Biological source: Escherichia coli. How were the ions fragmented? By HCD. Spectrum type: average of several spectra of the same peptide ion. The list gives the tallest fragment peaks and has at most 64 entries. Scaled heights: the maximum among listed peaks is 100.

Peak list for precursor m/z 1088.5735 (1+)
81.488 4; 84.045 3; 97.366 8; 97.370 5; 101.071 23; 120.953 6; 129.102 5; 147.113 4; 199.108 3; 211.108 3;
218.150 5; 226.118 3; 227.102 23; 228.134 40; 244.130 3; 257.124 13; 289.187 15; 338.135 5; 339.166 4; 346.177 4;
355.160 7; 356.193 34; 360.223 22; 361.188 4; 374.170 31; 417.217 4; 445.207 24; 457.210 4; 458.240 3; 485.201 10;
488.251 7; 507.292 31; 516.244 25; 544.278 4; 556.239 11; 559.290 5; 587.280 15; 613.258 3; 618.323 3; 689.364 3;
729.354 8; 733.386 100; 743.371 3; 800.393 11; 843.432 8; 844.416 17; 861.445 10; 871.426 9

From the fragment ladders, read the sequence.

With m/z 1088.5735 and charge 1+, the precursor has a neutral mass of 1087.566 Da.

y ladder, starting at 19.018 for water plus a proton, read from the C-terminus:
y1 147.113: +128.095 = K
y2 218.150: +71.037 = A
y3 289.187: +71.037 = A
y4 360.223: +71.036 = A
y5 507.292: +147.069 = F
y7 733.386: +226.094 = tentatively E + P, order unknown
y8 861.445: +128.059 = Q
Subtracting the last y ion from MH+: 227.13 = tentatively A + R, or L/I + N, or Q + V, order unknown

b ions in order from the N-terminus, measured from a proton (1.007):
b2 228.134: +227.127 = tentatively A + R, or L/I + N, or Q + V, order unknown
b3 356.193: +128.059 = Q
b ion 729.354: +373.161 = a gap of unknown composition
b ion 800.393: +71.039 = A
b ion 871.426: +71.033 = A
The last b ion falls 199.14 short of MH+ minus water, which corresponds to tentatively A + K, order unknown

From these steps alone: {227.127}Q{226.094}FAAAK.

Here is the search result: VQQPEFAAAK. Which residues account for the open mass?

227.127 = VQ (calculated 227.127)
226.094 = PE (calculated 226.095)
Peptide mass: 1087.566 Da (calculated).

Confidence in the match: 99%
Ion assignments:
84.045  Imm-E-H2O
101.071  Imm-Q
129.102  y1-H2O
147.113  y1
199.108  PE-CO internal
218.150  y2
226.118  QP internal
227.102  PE internal
228.134  b2
257.124  QQ internal
289.187  y3
355.160  QPE internal
356.193  b3
360.223  y4
361.188  FAAA internal
374.170  PEF internal
445.207  PEFA internal
507.292  y5
516.244  PEFAA internal
587.280  PEFAAA internal
618.323  y6-H2O
729.354  b6
733.386  y7
800.393  b7
843.432  y8-H2O
844.416  y8-NH3
861.445  y8
871.426  b8